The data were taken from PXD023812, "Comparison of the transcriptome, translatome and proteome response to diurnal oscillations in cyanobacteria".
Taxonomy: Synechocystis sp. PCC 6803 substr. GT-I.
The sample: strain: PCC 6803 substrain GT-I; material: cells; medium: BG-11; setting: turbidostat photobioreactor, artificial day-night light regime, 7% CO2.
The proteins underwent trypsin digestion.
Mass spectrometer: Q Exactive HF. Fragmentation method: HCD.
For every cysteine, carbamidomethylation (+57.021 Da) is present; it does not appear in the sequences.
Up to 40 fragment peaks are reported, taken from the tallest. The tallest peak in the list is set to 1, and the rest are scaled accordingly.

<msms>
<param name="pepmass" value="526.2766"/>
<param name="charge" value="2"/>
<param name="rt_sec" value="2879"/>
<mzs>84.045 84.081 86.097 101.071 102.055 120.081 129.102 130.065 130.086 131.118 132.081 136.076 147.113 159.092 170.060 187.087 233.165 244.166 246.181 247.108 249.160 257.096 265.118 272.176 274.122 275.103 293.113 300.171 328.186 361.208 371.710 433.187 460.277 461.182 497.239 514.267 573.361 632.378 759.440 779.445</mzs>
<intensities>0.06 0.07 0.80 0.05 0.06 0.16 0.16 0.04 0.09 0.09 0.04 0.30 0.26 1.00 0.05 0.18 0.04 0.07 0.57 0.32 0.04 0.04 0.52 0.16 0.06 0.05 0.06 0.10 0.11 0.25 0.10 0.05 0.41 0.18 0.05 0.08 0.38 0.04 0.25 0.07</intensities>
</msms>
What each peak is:
y1 +K	147.113
y2 +V	246.181
y3 +D	361.208
y4 +V	460.277
y5 +I	573.361
y6 +W	759.440
b2 +EY	293.113
y1-H2O	129.102
y1-NH3	130.086
y6-NH3++	371.710
b2-H2O	275.103
b3-H2O	461.182
a1	102.055
a2	265.118
internal-WI-CO	272.176
internal-WI	300.171
internal-IVD	328.186
internal-WIVD	514.267
imm. E-H2O	84.045
imm. K-NH3	84.081
imm. L/I	86.097
imm. Y	136.076
imm. W	159.092
Hits: {"EYWIVDVK": "99%"}
Formula: C51H74N10O14
Precursor error: +0.0 ppm
Bond coverage: 6 of 7